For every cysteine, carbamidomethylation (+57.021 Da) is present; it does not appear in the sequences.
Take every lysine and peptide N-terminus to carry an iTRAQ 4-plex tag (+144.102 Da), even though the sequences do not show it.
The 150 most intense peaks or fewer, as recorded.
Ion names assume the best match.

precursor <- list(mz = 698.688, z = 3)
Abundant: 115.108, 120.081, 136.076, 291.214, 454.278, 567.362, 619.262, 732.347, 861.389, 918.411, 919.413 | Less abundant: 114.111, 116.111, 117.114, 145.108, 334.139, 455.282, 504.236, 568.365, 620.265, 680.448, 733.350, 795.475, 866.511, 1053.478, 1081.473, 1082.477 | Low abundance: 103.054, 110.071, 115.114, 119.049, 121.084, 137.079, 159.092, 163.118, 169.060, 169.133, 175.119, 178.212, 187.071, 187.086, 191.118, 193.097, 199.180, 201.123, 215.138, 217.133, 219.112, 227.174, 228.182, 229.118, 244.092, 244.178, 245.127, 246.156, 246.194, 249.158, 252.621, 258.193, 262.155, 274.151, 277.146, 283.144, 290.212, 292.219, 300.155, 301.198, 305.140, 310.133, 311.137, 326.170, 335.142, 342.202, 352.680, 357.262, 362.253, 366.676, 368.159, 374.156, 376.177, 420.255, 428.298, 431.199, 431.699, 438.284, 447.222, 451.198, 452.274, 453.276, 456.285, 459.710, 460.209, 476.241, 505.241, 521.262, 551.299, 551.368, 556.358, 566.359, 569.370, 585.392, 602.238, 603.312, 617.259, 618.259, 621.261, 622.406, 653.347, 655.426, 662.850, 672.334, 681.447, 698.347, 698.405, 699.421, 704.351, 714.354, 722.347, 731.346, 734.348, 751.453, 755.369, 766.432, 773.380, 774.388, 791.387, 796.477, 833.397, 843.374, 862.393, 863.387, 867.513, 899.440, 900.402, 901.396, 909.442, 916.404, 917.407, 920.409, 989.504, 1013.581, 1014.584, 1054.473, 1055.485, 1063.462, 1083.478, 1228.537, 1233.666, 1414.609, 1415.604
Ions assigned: 291.214 y1 +K; 454.278 y2 +Y; 567.362 y3 +L; 680.448 y4 +L; 795.475 y5 +D; 866.511 y6 +A; 1013.581 y7 +F; 1233.666 y9 +GY; 305.140 b1 +C; 376.177 b2 +A; 504.236 b3 +Q; 619.262 b4 +D; 732.347 b5 +L; 861.389 b6 +E; 918.411 b7 +G; 1081.473 b8 +Y; 1228.537 b9 +F; 1414.609 b11 +AD; 602.238 b4-NH3; 843.374 b6-H2O; 900.402 b7-H2O; 1063.462 b8-H2O; 277.146 a1; 476.241 a3; 704.351 a5; 833.397 a6; 1053.478 a8; 169.060 EG-H2O internal; 187.071 EG internal; 191.118 FA-CO internal; 199.180 LL-CO internal; 201.123 DL-CO internal; 219.112 FA internal; 227.174 LL internal; 229.118 DL internal; 244.092 QD internal; 283.144 YF-CO internal; 300.155 LEG internal; 311.137 YF internal; 334.139 FAD internal; 342.202 DLL internal; 368.159 GYF internal; 447.222 FADL internal; 120.081 imm F; 136.076 imm Y; 145.108 tag ion; 114.111 reporter; 115.108 reporter; 115.114 reporter; 116.111 reporter; 117.114 reporter; 121.084 imm F M+1; 137.079 imm Y M+1; 292.219 y1 M+1; 335.142 FAD internal M+1; 455.282 y2 M+1; 456.285 y2 M+2; 505.241 b3 M+1; 568.365 y3 M+1; 569.370 y3 M+2; 620.265 b4 M+1; 681.447 y4 M+1; 733.350 b5 M+1; 734.348 b5 M+2; 796.477 y5 M+1; 862.393 b6 M+1; 867.513 y6 M+1; 919.413 b7 M+1; 920.409 b7 M+2; 1014.584 y7 M+1; 1054.473 a8 M+1; 1055.485 a8 M+2; 1082.477 b8 M+1; 1083.478 b8 M+2; 1415.604 b11 M+1
Potential peptides:
1. CAQDLEGYFADLLYK - 99%
Modifications: only the fixed ones | Formula: C90[13C]6H144N20[15N]2O28S | Calculated monoisotopic mass: 2093.0383 Da | Explained intensity: 85% | Backbone bonds with an ion: 14 of 14 | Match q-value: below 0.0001 | Source protein: Annexin A13 (Anxa13, Q99JG3)

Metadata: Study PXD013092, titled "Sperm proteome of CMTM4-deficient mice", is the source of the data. Sample from Mus musculus. Sample conditions: material: sperm; itraq mix: Cmtm4 knockout and wild type. enzyme=trypsin. Run on Q Exactive.